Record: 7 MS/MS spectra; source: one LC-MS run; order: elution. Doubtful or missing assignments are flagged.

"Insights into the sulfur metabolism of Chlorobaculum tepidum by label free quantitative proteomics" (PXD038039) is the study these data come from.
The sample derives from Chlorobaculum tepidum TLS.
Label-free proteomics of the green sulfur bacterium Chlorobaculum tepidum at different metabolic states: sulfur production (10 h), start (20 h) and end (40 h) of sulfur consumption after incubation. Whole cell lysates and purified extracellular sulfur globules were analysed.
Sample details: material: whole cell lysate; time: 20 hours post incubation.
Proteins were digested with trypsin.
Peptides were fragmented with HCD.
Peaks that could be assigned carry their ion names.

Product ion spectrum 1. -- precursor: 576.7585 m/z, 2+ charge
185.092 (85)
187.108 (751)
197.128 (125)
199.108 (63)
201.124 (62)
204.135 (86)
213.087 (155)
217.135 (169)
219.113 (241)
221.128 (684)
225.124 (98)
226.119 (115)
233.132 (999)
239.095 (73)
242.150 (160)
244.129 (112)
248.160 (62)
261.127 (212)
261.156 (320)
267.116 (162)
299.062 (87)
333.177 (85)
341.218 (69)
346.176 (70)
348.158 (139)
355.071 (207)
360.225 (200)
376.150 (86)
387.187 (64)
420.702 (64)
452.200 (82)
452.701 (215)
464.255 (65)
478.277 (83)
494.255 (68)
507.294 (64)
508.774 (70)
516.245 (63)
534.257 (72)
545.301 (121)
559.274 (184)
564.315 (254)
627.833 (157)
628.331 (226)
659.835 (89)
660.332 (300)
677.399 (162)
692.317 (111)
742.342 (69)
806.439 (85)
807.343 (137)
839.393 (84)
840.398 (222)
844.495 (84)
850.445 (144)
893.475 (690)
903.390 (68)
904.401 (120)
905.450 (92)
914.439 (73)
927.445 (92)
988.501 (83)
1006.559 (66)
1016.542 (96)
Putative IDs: unknown
Neutral mass: 1151.502 Da

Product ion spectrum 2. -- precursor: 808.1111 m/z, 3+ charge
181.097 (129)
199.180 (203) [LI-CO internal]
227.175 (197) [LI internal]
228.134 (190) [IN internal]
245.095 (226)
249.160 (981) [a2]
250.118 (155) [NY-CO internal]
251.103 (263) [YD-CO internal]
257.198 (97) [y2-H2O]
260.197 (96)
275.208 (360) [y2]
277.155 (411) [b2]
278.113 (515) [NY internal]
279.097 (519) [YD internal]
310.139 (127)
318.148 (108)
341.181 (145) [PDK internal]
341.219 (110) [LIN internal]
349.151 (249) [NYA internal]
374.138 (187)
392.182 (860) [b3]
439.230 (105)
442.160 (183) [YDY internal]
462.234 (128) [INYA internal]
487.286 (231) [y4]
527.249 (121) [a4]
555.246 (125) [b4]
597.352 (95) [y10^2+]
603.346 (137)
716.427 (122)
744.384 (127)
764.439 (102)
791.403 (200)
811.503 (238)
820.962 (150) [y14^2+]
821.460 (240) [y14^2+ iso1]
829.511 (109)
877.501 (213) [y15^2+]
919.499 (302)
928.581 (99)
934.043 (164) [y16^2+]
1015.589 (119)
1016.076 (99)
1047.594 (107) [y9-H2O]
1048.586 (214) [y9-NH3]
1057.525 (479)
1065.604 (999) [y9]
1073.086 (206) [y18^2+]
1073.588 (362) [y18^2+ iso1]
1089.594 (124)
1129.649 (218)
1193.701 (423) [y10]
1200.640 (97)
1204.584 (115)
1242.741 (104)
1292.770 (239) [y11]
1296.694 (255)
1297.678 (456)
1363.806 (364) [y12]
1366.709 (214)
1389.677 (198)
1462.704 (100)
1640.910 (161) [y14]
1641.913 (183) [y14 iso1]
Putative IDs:
- LYDYLINYAVKPERPVPDKK via the M+1 peak (very high, 99%)
Modifications: none; Elemental formula: C114H177N27O31; Neutral mass: 2421.311 Da (M+1 peak)

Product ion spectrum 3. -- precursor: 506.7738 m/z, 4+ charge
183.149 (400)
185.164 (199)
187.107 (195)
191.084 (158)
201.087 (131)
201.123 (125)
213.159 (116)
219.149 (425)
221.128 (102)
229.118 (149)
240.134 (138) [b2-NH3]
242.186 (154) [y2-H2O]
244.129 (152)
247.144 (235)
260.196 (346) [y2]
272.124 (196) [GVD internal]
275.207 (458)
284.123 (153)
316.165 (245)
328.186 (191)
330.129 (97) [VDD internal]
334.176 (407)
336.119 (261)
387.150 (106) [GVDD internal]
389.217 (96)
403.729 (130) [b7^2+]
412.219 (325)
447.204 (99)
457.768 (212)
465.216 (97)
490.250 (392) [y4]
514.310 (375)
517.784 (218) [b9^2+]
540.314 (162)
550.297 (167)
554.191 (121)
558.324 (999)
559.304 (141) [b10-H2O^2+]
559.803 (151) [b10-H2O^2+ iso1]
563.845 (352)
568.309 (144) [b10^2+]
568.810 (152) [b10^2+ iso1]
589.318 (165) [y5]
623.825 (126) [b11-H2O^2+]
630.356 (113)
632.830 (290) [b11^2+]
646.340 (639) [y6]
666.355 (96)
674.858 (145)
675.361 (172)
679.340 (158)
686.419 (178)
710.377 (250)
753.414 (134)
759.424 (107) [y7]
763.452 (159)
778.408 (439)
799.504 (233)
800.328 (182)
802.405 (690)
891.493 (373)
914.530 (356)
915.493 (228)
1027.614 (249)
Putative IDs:
- KQELGIHLDTELGVDDLK via the M+1 peak (very high, 99%)
Modifications: none; Elemental formula: C88H147N23O31; Neutral mass: 2023.066 Da (M+1 peak)

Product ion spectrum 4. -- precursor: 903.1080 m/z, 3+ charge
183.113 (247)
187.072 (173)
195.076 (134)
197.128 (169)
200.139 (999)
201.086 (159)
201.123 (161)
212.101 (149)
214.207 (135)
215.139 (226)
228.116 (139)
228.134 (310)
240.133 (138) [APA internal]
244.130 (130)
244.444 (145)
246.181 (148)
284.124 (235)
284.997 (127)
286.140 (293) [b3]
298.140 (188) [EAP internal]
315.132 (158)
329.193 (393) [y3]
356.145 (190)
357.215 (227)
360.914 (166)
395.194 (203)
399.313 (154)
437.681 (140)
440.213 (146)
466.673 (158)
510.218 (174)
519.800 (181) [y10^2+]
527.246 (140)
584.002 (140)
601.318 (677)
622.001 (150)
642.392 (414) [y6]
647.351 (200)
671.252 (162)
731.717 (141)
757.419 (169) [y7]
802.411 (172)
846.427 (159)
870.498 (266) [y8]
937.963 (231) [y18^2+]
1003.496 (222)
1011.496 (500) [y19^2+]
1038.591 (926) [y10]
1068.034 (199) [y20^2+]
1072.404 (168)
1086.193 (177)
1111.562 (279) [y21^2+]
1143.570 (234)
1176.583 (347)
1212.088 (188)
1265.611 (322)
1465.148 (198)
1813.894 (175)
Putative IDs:
- VADAESLFAQNAETEAPALDLSLPGR plus a sodium ion in place of a proton (+21.982 Da), site not determined (low, 40%)
Neutral mass: 2706.302 Da

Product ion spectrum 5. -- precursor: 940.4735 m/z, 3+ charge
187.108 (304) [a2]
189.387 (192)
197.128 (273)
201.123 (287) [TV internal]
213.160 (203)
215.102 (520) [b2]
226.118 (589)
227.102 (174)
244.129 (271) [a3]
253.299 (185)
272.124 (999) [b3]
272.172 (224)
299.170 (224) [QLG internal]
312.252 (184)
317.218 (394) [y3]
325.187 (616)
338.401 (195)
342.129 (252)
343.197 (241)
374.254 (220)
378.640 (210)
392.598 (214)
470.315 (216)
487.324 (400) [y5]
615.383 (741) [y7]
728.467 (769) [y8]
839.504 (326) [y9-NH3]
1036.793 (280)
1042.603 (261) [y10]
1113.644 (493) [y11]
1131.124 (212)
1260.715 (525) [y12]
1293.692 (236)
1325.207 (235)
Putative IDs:
- VDGVEYDSSYDKTVFAWQLGAGLGIK via the M+1 peak (high, 90%)
Modifications: none; Elemental formula: C129H192N30O41; Neutral mass: 2818.399 Da (M+1 peak)

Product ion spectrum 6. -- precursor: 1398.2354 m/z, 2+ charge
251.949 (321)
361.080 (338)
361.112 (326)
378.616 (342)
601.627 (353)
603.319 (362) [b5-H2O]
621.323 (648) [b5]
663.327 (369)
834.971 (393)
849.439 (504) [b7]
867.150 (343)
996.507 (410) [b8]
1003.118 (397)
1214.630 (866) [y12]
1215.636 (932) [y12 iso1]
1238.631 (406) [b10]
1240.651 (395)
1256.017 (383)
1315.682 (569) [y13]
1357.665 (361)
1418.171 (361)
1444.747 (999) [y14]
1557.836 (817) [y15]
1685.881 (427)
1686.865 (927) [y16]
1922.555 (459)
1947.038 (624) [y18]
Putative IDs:
- KYLTDLDFIEIQ(+0.98)TPILTSSSPEGAR (low, 55%)
- KYLTDLDFIEIQTPILTSSSPEGAR via the M+1 peak (very low, 35%)
The extra dalton could be deamidation or an isotope peak.
Neutral mass: 2794.456 Da

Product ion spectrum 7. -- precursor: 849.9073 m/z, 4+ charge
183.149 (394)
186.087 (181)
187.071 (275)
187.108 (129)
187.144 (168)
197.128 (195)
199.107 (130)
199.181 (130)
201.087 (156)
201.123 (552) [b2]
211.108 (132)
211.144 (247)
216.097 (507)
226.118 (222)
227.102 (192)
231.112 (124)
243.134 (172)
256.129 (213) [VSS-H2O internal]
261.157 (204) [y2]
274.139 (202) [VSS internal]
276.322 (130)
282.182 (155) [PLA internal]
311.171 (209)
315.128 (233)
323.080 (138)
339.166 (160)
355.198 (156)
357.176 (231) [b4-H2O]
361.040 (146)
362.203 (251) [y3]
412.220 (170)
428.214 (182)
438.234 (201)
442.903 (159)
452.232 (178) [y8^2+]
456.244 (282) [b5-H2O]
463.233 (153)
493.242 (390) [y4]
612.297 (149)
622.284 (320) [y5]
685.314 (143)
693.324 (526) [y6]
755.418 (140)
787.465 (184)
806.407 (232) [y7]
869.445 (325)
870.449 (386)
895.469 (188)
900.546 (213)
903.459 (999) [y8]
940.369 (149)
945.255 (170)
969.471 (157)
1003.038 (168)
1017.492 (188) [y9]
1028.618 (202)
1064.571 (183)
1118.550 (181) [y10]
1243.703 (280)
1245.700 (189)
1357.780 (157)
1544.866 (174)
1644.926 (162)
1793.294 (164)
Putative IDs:
- TVSSVVSSFFATSQLSQFMDQTNPLAEMTNK via the M+1 peak (moderate, 75%)
- TVSSVVSSFFATSQLSQ(+0.98)FMDQTNPLAEMTNK (very low, 5%)
- TVSSVVSSFFATSQ(+0.98)LSQFMDQTNPLAEMTNK (very low, 5%)
The extra dalton could be deamidation or an isotope peak.
Neutral mass: 3395.600 Da (M+1 peak)